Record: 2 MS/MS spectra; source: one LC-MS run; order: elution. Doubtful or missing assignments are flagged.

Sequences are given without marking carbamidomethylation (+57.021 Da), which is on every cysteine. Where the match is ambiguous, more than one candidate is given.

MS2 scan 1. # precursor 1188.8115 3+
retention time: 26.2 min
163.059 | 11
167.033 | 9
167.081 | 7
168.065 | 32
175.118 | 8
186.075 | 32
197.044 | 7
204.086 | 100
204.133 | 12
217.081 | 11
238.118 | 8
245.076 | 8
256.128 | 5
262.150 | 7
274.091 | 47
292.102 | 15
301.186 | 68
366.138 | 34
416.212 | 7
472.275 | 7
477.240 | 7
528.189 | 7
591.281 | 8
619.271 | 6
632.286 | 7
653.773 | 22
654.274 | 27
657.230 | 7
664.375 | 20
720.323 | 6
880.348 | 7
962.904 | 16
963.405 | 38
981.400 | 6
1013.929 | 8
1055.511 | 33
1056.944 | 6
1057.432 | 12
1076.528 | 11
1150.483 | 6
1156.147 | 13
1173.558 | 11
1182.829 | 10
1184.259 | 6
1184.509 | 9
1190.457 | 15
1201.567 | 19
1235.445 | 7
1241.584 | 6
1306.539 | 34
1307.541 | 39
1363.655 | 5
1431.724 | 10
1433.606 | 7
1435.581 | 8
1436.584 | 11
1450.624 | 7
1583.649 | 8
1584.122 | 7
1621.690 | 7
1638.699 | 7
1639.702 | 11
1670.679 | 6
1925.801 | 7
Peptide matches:
- LKDLGHPVEEEDELES[+79.9663]GDQEDEDDESEDPGK 45%
- something else 55%
Fragment ions:
204.133	y(2)
301.186	y(3)
416.212	y(4)
632.286	y(6)
1235.445	y(11)
664.375	b(6)
1156.147	prec-H3PO4+++

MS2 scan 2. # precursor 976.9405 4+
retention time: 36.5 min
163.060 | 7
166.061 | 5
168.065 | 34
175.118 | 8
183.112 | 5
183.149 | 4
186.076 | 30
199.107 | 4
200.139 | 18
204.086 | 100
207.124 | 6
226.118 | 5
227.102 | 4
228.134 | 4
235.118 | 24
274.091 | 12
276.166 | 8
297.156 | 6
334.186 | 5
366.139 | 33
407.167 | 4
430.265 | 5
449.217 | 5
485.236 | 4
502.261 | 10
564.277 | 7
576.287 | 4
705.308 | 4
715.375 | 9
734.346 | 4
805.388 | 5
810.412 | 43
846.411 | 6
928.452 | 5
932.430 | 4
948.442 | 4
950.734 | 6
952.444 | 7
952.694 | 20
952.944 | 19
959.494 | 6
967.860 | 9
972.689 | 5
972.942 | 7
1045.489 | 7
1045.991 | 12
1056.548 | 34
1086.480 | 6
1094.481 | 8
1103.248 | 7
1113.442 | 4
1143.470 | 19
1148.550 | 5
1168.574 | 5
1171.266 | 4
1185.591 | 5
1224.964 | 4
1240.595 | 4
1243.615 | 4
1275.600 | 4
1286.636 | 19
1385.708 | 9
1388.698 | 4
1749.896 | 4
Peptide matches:
- NIS[+79.9663]AGS[+79.9663]LGSLLGHHHGQGAESDPHVTEPLMGGVPETR 30%
- NIS[+79.9663]AGSLGS[+79.9663]LLGHHHGQGAESDPHVTEPLMGGVPETR 25%
- NIS[+79.9663]AGSLGSLLGHHHGQGAES[+79.9663]DPHVTEPLMGGVPETR 10%
- NISAGS[+79.9663]LGS[+79.9663]LLGHHHGQGAESDPHVTEPLMGGVPETR 10%
- something else 25%
Too few site-determining ions to place the modification firmly.
Fragment ions, assuming the first:
175.118	y(1)
276.166	y(2)
502.261	y(4)
715.375	y(7)
846.411	y(8)
959.494	y(9)
1056.548	y(10)
1185.591	y(11)
1286.636	y(12)
1385.708	y(13)
810.412	y(15)++
228.134	b(2)
1143.470	b(22)++
485.236	y(4)-NH3
1168.574	y(11)-NH3
297.156	b(3)-H3PO4
1094.481	b(22)-H3PO4++
200.139	a(2)
952.444	prec-H3PO4++++
972.689	prec-NH3++++
334.186	PHV internal
449.217	DPHV internal
564.277	PHVTE internal
952.694	prec-H3PO4++++ iso1
952.944	prec-H3PO4++++ iso2
972.942	prec-NH3++++ iso1

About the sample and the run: The peptides result from digestion with trypsin. Peptides were fragmented with HCD.